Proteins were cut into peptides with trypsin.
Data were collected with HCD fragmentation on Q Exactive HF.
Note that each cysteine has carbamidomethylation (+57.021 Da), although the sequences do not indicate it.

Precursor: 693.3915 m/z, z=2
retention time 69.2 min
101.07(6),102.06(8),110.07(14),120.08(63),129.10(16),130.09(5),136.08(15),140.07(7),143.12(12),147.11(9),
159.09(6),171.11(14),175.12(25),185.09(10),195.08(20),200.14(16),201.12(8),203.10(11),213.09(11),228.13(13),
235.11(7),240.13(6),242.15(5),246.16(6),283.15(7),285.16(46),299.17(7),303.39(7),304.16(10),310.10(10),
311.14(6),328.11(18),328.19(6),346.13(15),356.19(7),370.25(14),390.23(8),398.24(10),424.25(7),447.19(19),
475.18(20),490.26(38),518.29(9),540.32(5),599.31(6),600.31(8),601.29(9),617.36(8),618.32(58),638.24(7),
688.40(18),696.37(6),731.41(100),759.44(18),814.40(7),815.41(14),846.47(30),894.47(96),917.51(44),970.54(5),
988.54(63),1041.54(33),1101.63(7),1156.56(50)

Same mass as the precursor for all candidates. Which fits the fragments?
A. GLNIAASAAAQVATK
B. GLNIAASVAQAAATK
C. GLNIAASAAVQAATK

Selected: C, GLNIAASAAVQAATK. Matched b and y ions per candidate: 12 for A, 11 for B and 14 for C.

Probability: 0.99
Assignments:
y1 +K: 147.11
y4 +AAT: 390.23
y5 +Q: 518.29
y6 +V: 617.36
y7 +A: 688.40
y8 +A: 759.44
y9 +S: 846.47
y10 +A: 917.51
y11 +A: 988.54
y12 +I: 1101.63
b2 +GL: 171.11
b3 +N: 285.16
b4 +I: 398.24
b6 +AA: 540.32
y1-18: 129.10
y1-17: 130.09
y11-18: 970.54
a2: 143.12
a4: 370.25
int(AAV): 242.15
int(NIA): 299.17
imm. Q: 101.07